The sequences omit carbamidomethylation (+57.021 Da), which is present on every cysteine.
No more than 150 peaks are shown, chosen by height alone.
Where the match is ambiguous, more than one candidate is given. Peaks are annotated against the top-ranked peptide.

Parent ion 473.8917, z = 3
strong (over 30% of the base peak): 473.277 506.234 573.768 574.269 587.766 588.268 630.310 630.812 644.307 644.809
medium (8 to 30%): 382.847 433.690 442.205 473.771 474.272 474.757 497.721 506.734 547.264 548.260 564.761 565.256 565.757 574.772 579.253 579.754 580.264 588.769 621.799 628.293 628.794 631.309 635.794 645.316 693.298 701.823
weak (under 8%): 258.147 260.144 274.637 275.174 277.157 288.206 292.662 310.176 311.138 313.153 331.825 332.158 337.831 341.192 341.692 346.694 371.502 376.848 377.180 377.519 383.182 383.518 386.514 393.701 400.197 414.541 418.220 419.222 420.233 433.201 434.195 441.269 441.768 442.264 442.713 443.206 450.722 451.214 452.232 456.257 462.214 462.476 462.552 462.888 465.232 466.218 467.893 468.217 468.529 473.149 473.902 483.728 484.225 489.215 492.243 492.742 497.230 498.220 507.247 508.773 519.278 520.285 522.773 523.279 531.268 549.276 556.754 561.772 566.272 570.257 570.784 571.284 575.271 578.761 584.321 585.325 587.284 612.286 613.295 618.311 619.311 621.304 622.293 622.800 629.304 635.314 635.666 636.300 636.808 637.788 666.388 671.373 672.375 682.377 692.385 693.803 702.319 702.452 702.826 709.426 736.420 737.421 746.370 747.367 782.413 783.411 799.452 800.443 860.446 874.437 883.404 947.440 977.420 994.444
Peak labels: b(9) 2+ = 587.766; b(10) 2+ = 644.307; b(9) 2+ isotope = 588.268; b(8) 2+ = 506.234; b(10) 2+ isotope = 644.809; b(9)-NH3 2+ = 579.253; b(8)-NH3 2+ = 497.721; b(8) 2+ isotope = 506.734; b(7) 2+ = 442.205; b(10)-NH3 2+ = 635.794; b(9)-NH3 2+ isotope = 579.754; b(9) 2+ 2nd isotope = 588.769; b(10) 2+ 2nd isotope = 645.316; b(7)-NH3 2+ = 433.690; b(10)-NH3 2+ isotope = 636.300; b(9)-H2O 2+ = 578.761; b(8)-NH3 2+ isotope = 498.220; y(7) 2+ = 462.214; precursor-H2O 3+ = 467.893; b(10)-NH3 2+ 2nd isotope = 636.808; b(8)-H2O 2+ = 497.230; y(10)-NH3 2+ = 637.788; precursor-NH3 3+ = 468.217; b(7)-NH3 2+ isotope = 434.195; b(3) = 400.197; b(7)-H2O 2+ = 433.201; internal YL = 277.157; b(7) = 883.404
Possible identities:
  QDRPDRDQYLN (0.99)
Modified residues: none | Monoisotopic mass: 1418.6539 Da | Error: -0.4 ppm | Intensity explained: 39% | Bonds covered: 6 of 10 | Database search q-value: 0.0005 | Protein's organism: Myxococcus xanthus | Measured neutral mass: 1418.653 Da | Residues the ladder does not order: Q1-R3, D5-D7

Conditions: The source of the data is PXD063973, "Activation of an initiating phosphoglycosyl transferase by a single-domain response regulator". Species: Myxococcus xanthus DK 1622. Peptides were generated by digestion with trypsin. Instrument: Orbitrap Exploris 480 (fragmentation by HCD).